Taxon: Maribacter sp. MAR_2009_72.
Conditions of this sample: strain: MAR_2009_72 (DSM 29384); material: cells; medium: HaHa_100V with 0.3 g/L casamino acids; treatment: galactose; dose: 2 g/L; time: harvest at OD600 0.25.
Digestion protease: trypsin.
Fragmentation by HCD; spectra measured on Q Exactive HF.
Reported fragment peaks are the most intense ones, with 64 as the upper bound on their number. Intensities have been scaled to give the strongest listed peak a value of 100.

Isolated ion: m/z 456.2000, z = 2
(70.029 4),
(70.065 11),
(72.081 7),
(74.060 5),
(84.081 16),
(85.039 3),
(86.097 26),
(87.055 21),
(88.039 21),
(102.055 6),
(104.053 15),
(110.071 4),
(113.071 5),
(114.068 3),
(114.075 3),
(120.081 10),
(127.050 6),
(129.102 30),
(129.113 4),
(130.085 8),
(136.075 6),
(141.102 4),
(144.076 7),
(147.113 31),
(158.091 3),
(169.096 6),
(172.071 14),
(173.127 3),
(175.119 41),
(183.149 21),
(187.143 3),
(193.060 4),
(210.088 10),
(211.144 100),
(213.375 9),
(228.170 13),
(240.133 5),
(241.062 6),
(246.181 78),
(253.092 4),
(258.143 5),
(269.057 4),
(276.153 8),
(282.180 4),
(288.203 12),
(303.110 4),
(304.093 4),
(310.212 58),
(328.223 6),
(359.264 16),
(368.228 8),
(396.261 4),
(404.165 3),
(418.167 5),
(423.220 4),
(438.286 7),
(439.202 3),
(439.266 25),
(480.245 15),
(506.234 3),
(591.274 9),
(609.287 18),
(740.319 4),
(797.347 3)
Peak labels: 147.113 (y(1)+ +K), 276.153 (y(2)+ +E), 423.220 (y(3)+ +F), 480.245 (y(4)+ +G), 609.287 (y(5)+ +E), 740.319 (y(6)+ +M), 797.347 (y(7)+ +G), 172.071 (b(2)+ +NG), 303.110 (b(3)+ +M), 129.102 (y(1)-H2O+), 130.085 (y(1)-NH3+), 258.143 (y(2)-H2O+), 591.274 (y(5)-H2O+), 87.055 (a(1)+), 144.076 (a(2)+), 84.081 (Imm-K-NH3), 102.055 (Imm-E), 104.053 (Imm-M), 120.081 (Imm-F)
Rank 1: NGMEGFEK
Probability correct: 0.99
Formula: C38H58N10O14S
Theoretical neutral mass: 910.3855 Da
Precursor error: -0.0 ppm
Matched intensity: 29%
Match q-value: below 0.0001